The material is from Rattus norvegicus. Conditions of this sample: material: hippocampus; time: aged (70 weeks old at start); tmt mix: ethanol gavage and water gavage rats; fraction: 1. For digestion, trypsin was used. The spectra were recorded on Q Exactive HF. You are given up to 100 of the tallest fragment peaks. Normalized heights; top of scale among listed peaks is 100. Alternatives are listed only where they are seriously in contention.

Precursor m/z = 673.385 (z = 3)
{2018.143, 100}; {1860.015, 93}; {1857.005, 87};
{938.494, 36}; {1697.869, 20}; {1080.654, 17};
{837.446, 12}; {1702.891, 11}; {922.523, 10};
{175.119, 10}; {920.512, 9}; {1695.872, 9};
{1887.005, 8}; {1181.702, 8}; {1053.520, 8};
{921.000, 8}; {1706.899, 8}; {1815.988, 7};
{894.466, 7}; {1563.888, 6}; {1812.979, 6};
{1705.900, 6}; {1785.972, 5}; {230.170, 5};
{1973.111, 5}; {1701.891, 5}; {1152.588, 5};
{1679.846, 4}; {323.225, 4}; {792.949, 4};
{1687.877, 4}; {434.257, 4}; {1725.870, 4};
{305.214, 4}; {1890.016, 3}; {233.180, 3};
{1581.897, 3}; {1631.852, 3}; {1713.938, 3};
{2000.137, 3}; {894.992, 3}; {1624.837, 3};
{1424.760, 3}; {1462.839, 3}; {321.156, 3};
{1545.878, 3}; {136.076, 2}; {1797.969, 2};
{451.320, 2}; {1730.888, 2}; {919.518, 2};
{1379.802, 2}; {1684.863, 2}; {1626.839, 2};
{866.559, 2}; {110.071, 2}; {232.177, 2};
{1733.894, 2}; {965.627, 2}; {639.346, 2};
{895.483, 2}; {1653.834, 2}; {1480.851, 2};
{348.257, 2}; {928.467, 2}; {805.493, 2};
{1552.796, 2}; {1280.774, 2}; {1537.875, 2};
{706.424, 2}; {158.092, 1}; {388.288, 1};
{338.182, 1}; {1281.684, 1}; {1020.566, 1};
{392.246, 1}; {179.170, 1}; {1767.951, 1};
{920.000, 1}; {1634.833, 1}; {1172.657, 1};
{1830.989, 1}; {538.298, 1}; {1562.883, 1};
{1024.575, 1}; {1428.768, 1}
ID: [+304.2071]-EK[+304.2071]VDTPTTTVYR - 99%
Modified residues: a TMTpro tag on the N-terminus and a TMTpro tag on K2
Molecular formula: C77[13C]14H150N18[15N]4O28
Explained intensity: 39%
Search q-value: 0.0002
Organism: Rattus norvegicus
Stretches of unproven order: P6-T7
Peak identities: {"175.119": "y1", "338.182": "y2", "538.298": "y4", "639.346": "y5", "837.446": "y7", "938.494": "y8", "1053.520": "y9", "1152.588": "y10", "792.949": "y11^2", "434.257": "b1", "866.559": "b2", "965.627": "b3", "1080.654": "b4", "1181.702": "b5", "1379.802": "b7", "1480.851": "b8", "1581.897": "b9", "922.523": "b11^2", "158.092": "y1-17", "321.156": "y2-17", "1462.839": "b8-18", "1563.888": "b9-18", "2018.143": "precursor", "136.076": "imm(Y)", "305.214": "whole tag"}